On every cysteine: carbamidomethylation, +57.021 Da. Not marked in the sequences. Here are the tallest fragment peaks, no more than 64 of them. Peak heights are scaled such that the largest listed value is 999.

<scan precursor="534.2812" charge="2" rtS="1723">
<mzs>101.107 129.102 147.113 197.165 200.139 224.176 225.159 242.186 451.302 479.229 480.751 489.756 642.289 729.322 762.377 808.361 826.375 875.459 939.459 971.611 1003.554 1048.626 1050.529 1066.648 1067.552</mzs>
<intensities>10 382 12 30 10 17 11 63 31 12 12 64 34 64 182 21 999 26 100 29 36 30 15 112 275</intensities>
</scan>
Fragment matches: y1 (147.113); y4 (479.229); y5 (642.289); y6 (729.322); y7 (826.375); y8 (939.459); b2 (242.186); y1-H2O (129.102); y7-CH4SO (762.377); y7-H2O (808.361); y8-CH4SO (875.459); b2-H2O (224.176); b2-NH3 (225.159); a1 (101.107); p (1067.552)
Candidate: KLPSYGM(ox)QK
Assignment confidence: 0.99
Modifications: oxidation on M7; Chemical formula: C47H78N12O14S; Error: -0.3 ppm; Intensity explained: 86%; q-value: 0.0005; Neutral mass: 1066.548 Da

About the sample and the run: Biological source: Homo sapiens. The experiment did not involve protease digestion of the sample. Source instrument: Orbitrap Fusion Lumos.